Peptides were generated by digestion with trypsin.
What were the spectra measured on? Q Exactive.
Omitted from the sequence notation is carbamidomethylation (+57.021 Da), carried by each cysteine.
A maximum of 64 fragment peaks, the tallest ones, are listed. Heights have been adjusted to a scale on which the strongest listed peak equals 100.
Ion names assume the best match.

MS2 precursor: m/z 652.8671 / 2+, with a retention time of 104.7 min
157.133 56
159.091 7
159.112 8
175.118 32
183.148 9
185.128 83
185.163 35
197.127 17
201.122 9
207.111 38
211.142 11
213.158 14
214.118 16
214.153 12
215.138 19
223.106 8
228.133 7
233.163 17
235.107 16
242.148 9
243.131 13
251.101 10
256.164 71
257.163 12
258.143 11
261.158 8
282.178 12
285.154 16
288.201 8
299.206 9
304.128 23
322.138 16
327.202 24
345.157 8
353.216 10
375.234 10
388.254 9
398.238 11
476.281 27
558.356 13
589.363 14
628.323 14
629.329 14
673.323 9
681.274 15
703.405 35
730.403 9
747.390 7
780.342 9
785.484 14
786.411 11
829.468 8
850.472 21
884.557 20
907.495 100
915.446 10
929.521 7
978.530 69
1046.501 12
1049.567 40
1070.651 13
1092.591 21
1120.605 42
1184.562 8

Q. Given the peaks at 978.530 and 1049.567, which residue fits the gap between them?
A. Peak-to-peak difference 71.037; matches alanine (A), residue mass 71.037.

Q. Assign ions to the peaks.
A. 175.12 y1, 288.20 y2, 375.23 y3, 476.28 y4, 589.36 y5, 703.41 y6, 850.47 y7, 907.50 y8, 978.53 y9, 1049.57 y10, 1120.61 y11, 185.13 b2, 256.16 b3, 327.20 b4, 398.24 b5, 157.13 a2, 299.21 a4, 197.13 int. IT-H2O, 201.12 int. SI, 214.12 int. AAA, 215.14 int. IT, 228.13 int. NI

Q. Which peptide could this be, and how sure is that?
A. ALAAAGFNITSIR
Certainty: 99%